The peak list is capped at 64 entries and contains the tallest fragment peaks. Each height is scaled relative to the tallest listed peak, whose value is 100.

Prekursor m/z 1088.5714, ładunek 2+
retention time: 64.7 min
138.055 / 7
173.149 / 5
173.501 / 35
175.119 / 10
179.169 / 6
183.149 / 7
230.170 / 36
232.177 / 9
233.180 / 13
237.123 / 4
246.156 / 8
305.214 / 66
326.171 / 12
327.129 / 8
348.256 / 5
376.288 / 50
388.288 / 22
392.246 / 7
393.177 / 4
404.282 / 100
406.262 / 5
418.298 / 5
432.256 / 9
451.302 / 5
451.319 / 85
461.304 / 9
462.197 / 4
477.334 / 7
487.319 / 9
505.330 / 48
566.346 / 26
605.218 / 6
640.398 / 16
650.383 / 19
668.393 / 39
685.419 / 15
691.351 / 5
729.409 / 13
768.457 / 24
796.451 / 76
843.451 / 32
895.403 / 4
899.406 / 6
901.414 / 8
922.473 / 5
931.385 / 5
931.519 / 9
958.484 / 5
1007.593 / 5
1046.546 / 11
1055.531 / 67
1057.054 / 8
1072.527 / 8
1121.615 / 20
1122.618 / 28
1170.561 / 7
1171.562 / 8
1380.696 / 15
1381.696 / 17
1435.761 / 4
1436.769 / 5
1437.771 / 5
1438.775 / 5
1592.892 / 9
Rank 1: [+304.2071]-VTYQPLDPDNYDK[+304.2071] (prob. 99%)
PTMs: a TMTpro tag on the N-terminus and a TMTpro tag on K13 | Molecular formula: C86[13C]14H152N18[15N]4O31 | Theoretical neutral mass: 2175.1345 Da | Share of listed intensity explained: 69% | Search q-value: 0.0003 | Protein match: 6-phosphofructo-2-kinase/fructose-2,6-bisphosphatase 2 (Pfkfb2, Q9JJH5) | Location: 202-214 | Taxon: Rattus norvegicus | Precursor neutral mass: 2175.128 Da
Fragment ions:
138.055 / 7 ?
173.149 / 5 ?
173.501 / 35 ?
175.119 / 10 ?
179.169 / 6 ?
183.149 / 7 ?
230.170 / 36 ?
232.177 / 9 ?
233.180 / 13 ?
237.123 / 4 ?
246.156 / 8 ?
305.214 / 66 intact tag
326.171 / 12 internal PLD
327.129 / 8 internal PDN
348.256 / 5 ?
376.288 / 50 a1
388.288 / 22 ?
392.246 / 7 ?
393.177 / 4 internal TYQ
404.282 / 100 b1
406.262 / 5 ?
418.298 / 5 ?
432.256 / 9 ?
451.302 / 5 ?
451.319 / 85 y1
461.304 / 9 ?
462.197 / 4 ?
477.334 / 7 a2
487.319 / 9 b2-H2O
505.330 / 48 b2
566.346 / 26 y2
605.218 / 6 internal PDNYD
640.398 / 16 a3
650.383 / 19 b3-H2O
668.393 / 39 b3
685.419 / 15 ?
691.351 / 5 ?
729.409 / 13 y3
768.457 / 24 a4
796.451 / 76 b4
843.451 / 32 y4
895.403 / 4 ?
899.406 / 6 ?
901.414 / 8 ?
922.473 / 5 ?
931.385 / 5 ?
931.519 / 9 ?
958.484 / 5 y5
1007.593 / 5 ?
1046.546 / 11 ?
1055.531 / 67 y6
1057.054 / 8 ?
1072.527 / 8 ?
1121.615 / 20 b7
1122.618 / 28 ?
1170.561 / 7 y7
1171.562 / 8 y7 M+1
1380.696 / 15 y9
1381.696 / 17 y9 M+1
1435.761 / 4 ?
1436.769 / 5 ?
1437.771 / 5 ?
1438.775 / 5 ?
1592.892 / 9 ?

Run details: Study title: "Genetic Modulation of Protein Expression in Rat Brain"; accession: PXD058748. Material from Rattus norvegicus was analysed. Brain proteomes of two parental rat strains and 29 HXB/BXH recombinant inbred strains were profiled by TMT-based proteomics to map genetic regulation of protein expression. Runs are fractions of pooled TMT-labelled samples, so individual strains are mixed within each run. Proteins were subjected to digestion with trypsin. For these measurements the instrument was Orbitrap Fusion and fragmentation was done by HCD.